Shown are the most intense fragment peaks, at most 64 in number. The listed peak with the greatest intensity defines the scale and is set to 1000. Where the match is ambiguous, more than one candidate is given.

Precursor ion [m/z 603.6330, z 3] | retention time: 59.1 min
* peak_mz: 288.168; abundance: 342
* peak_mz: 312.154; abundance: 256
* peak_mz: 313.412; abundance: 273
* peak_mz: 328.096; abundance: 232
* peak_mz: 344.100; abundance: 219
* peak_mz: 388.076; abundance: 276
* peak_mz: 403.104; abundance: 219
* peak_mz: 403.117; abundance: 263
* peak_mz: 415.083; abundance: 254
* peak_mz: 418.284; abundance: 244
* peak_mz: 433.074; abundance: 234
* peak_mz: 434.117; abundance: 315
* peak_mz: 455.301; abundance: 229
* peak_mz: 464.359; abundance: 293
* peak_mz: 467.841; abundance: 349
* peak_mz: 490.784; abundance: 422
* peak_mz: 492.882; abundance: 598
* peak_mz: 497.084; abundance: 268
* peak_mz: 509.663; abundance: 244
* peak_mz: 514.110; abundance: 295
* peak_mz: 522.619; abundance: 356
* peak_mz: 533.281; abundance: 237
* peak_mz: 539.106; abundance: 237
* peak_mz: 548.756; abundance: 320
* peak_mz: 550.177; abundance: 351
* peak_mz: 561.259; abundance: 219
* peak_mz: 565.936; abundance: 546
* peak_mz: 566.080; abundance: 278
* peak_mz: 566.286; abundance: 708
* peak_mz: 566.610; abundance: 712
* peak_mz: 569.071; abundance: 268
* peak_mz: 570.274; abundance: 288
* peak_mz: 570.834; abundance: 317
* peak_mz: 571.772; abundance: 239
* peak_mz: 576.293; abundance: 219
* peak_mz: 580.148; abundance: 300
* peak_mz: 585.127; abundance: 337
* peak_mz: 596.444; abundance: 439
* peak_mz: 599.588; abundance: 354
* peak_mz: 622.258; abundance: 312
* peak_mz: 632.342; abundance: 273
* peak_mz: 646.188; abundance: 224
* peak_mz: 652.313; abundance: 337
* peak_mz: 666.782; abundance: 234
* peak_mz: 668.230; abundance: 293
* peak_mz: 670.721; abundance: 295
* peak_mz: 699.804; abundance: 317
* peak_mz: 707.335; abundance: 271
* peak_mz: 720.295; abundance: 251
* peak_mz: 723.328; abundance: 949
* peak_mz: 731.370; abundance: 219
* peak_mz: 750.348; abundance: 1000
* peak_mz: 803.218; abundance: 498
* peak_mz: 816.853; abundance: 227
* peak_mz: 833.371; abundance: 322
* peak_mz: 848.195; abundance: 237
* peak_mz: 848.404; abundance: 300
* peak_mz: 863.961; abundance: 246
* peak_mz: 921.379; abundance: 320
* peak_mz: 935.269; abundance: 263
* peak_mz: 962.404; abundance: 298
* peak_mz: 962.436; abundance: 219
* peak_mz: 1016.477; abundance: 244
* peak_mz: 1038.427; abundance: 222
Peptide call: LPVDFVTADKFDENAK
Assignment confidence: 0.35
Precursor neutral mass: 1807.877 Da
Labelled peaks: 561.259 (y10-17^2+), 723.328 (y6), 750.348 (y13^2+), 848.404 (y15^2+)

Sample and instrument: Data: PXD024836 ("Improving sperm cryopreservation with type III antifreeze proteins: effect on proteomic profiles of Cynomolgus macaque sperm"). Sample details: organism: Macaca fascicularis; material: sperm. Proteins were proteolysed with trypsin. Instrument used: timsTOF Pro.